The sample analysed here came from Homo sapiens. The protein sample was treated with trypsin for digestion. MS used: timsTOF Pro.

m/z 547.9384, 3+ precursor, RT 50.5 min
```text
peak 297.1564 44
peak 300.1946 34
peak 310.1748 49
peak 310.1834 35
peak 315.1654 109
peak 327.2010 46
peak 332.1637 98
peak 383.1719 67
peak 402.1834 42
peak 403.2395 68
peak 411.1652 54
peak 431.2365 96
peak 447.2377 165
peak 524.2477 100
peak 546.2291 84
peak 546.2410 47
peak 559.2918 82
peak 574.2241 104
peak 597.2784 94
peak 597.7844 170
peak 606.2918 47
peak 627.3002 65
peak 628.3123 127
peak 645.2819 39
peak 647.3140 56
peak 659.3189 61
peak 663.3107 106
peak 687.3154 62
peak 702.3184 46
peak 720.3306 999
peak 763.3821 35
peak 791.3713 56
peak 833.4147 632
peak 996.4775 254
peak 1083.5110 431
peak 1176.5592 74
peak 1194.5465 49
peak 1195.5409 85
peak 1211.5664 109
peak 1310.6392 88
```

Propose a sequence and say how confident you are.
MTVVQSYLGDTHYK (high)

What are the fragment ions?
y2 +YK (310.1748), y3 +H (447.2377), y5 +DT (663.3107), y6 +G (720.3306), y7 +L (833.4147), y8 +Y (996.4775), y9 +S (1083.5110), y10 +Q (1211.5664), y10^2 (606.2918), y11 +V (1310.6392), b3 +MTV (332.1637), b4 +V (431.2365), b5 +Q (559.2918), y6-H2O (702.3184), y10-NH3 (1194.5465), y10-H2O^2 (597.2784), y11-NH3^2 (647.3140), b6-H2O (628.3123), b7-H2O (791.3713), a4 (403.2395), int VQS-H2O (297.1564), int TVV (300.1946), int VQS (315.1654), int VVQ (327.2010), int GDTH (411.1652)

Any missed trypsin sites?
It has none.

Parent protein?
Plasma membrane calcium-transporting ATPase 3 (ATP2B3, Q16720), residues 483 to 496.

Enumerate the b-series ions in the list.
b3, b4 and b5.